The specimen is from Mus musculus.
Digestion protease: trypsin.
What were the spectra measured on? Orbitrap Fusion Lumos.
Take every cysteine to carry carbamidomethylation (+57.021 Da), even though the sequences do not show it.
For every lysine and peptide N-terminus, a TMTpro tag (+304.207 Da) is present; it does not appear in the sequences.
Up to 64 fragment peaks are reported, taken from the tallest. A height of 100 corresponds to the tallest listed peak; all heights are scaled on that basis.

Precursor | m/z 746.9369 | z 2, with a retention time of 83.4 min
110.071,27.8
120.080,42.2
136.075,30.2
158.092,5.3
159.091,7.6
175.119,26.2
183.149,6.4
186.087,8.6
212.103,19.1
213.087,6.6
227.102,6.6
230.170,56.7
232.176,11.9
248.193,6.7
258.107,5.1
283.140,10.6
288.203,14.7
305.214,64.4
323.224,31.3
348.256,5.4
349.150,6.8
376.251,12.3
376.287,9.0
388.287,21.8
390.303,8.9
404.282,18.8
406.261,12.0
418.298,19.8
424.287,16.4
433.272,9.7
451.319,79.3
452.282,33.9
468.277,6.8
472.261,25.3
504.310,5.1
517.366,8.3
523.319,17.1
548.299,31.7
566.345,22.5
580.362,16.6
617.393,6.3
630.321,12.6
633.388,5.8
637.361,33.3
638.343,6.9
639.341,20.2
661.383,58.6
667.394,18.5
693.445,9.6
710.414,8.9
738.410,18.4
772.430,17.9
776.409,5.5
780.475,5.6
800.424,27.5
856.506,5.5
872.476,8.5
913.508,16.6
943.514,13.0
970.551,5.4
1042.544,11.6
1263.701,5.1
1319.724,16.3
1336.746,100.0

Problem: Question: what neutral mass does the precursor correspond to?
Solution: Mass (neutral) 1491.859 Da, computed as (m/z − 1.00728) × 2.

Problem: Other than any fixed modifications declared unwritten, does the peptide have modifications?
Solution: Negative.

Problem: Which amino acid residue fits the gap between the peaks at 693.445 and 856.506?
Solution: The separation is 163.061, consistent with tyrosine (Y) at residue mass 163.063.

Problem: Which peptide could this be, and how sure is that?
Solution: FANYIEK - 0.99

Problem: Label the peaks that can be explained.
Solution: 120.080: imm. F; 136.075: imm. Y; 305.214: whole tag; 349.150: internal-ANY; 424.287: a1; 451.319: y1; 452.282: b1; 523.319: b2; 580.362: y2; 637.361: b3; 693.445: y3; 772.430: a4; 800.424: b4; 856.506: y4; 913.508: b5; 970.551: y5; 1042.544: b6

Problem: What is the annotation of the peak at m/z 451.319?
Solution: Peak m/z 451.319 -> y1: the last residue (K), charge 1+.

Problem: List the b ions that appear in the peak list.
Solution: b1, b2, b3, b4, b5 and b6.